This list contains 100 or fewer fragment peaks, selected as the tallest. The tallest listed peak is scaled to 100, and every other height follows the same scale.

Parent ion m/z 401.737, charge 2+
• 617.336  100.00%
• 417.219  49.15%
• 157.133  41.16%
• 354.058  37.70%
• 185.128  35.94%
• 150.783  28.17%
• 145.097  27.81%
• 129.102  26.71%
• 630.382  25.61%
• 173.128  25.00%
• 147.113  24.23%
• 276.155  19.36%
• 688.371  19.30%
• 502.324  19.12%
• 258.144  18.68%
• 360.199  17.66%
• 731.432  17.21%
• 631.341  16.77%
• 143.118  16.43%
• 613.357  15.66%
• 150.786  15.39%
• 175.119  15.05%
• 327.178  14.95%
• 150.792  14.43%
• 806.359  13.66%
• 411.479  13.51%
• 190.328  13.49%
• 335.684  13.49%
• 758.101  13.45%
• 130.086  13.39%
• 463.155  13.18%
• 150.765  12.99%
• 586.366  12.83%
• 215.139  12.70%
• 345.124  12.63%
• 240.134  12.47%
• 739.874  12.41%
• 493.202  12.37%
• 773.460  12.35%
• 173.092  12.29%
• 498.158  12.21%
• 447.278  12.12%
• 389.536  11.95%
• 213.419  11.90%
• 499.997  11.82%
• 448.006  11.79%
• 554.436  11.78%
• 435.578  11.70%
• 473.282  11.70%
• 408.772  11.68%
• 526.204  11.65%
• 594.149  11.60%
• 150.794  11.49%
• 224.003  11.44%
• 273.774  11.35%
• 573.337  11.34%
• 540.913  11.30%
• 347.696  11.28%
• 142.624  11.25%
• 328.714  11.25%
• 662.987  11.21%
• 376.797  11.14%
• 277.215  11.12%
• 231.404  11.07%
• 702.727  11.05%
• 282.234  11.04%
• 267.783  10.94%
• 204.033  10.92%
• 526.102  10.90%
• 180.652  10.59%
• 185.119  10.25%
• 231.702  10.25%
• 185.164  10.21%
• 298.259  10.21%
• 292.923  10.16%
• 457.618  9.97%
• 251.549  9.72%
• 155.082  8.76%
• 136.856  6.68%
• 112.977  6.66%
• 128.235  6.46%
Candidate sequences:
* ATQLIEK (confidence 98%)
Elemental formula: C35H63N9O12
Theoretical neutral mass: 801.4596 Da
Explained intensity: 18%
Bond coverage: 5 of 6
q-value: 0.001
From protein: PCI domain-containing protein (CHLRE_14g632775v5, A0A2K3CYU3)
Species: Chlamydomonas reinhardtii
Peak assignments: 129.102: y1-H2O | 130.086: y1-NH3 | 145.097: a2 | 147.113: y1 | 155.082: b2-H2O | 173.092: b2 | 258.144: y2-H2O | 276.155: y2 | 502.324: y4 | 613.357: y5-NH3 | 630.382: y5 | 731.432: y6

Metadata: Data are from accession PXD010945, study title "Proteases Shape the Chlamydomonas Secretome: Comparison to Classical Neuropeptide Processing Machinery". The sample under study is from Chlamydomonas reinhardtii. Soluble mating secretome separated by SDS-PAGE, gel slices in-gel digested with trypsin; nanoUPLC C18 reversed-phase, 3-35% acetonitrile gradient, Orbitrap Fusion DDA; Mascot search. Sample conditions: material: soluble secretome of mating gametes; extract: SDS-PAGE gel slice, tryptic digest. The enzyme used for digestion was trypsin. Mass spectrometer: Orbitrap Fusion.